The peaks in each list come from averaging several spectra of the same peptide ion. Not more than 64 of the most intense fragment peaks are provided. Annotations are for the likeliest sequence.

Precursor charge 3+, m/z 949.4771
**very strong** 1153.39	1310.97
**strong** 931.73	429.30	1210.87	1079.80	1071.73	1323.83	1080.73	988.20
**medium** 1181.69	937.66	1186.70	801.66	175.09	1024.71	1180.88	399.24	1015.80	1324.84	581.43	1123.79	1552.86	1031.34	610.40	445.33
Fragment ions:
- y10, 1071.73
- y11 +D, 1186.70
- y12 +H, 1323.83
- y15 +GGD, 1552.86
- y22++, 1153.39
- y25++ +DSL, 1310.97
- b4, 429.30
- b18-H2O+++, 610.40
- y12 iso1, 1324.84
Best hit: IIDSLTSLANEHGGDHDAGQEIELALK (fairly high)
Bonds covered: 7 of 26
Residues whose order the peaks leave open: D3-S4, T6-H12, G13-D15, A18-K27

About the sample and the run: The material is from Zea mays. The technique used to fragment the peptides was HCD. Low-resolution MS/MS; allow 0.5 m/z on fragment masses.